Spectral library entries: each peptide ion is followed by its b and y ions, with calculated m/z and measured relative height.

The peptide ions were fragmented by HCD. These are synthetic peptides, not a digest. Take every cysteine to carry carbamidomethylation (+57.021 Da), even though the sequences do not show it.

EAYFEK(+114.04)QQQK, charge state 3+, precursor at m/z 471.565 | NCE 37
147.1128|999 (y1)
201.0870|340 (b2)
275.1714|400 (y2)
403.2299|410 (y3)
451.7382|60 (y6 2+)
525.2723|200 (y7 2+)
531.2885|749 (y4)
773.4265|739 (y5)
902.4690|470 (y6)
1049.5375|150 (y7)

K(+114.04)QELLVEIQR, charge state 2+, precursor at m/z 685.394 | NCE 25
175.1190|120 (y1)
303.1775|150 (y2)
371.2037|360 (b2)
416.2616|150 (y3)
500.2463|190 (b3)
545.3042|529 (y4)
613.3304|220 (b4)
644.3726|490 (y5)
726.4145|290 (b5)
757.4567|460 (y6)
825.4828|320 (b6)
870.5407|450 (y7)
954.5255|110 (b7)
999.5833|999 (y8)
1067.6095|80 (b8)
1127.6418|220 (y9)
1195.6681|100 (b9)

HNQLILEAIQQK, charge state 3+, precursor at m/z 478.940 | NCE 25
147.1128|40 (y1)
247.1295|110 (b4 2+)
252.1091|40 (b2)
258.6606|20 (y4 2+)
275.1714|80 (y2)
294.1792|30 (y5 2+)
303.6715|160 (b5 2+)
358.7005|20 (y6 2+)
360.2136|90 (b6 2+)
380.1677|300 (b3)
403.2299|160 (y3)
415.2425|130 (y7 2+)
424.7349|70 (b7 2+)
460.2534|30 (b8 2+)
493.2518|939 (b4)
516.3140|300 (y4)
587.3511|579 (y5)
606.3358|999 (b5)
716.3937|649 (y6)
719.4199|260 (b6)
829.4778|549 (y7)
848.4625|100 (b7)
919.4996|70 (b8)
942.5618|30 (y8)

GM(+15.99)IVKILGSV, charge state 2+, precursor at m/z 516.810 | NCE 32
118.0863|440 (y1)
205.0641|999 (b2)
205.1183|500 (y2)
262.1397|110 (y3)
318.1482|380 (b3)
375.2238|60 (y4)
386.2435|30 (b7 2+)
417.2166|200 (b4)
488.3079|80 (y5)
545.3116|30 (b5)
616.4028|340 (y6)
658.3956|210 (b6)
715.4713|470 (y7)
771.4797|110 (b7)
828.5553|450 (y8)
915.5332|140 (b9)